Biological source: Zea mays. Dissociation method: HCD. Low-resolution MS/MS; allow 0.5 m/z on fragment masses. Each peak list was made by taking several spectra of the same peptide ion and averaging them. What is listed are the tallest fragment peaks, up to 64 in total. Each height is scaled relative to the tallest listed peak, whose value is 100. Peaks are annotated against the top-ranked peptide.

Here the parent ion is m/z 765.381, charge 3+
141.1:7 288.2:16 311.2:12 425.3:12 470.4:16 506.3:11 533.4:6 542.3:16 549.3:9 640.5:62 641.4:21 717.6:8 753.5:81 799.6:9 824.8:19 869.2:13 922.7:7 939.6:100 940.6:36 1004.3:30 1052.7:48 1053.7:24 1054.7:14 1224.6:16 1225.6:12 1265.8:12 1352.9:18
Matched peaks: y3 +HIR = 425.3 | y5 +QS = 640.5 | y6 +L = 753.5 | y7 +W = 939.6 | y7++ = 470.4 | y8 +L = 1052.7 | y10 +NV = 1265.8 | y11 +S = 1352.9 | y14++ +GTH = 824.8 | y7-NH3 = 922.7 | b6-H2O = 542.3 | b11-H2O++ = 506.3 | b13-H2O = 1224.6 | b3 or y2 = 288.2 | y18++ or b19++ = 1004.3 | y5 M+1 = 641.4 | y7 M+1 = 940.6 | y8 M+1 = 1053.7 | b13-H2O M+1 = 1225.6
Proposed sequence: EGTSNASGTHSNVLWLQSHIR
Confidence in the match: 99%
Modified residues: none
Formula: C97H152N32O33
Share of listed intensity explained: 88%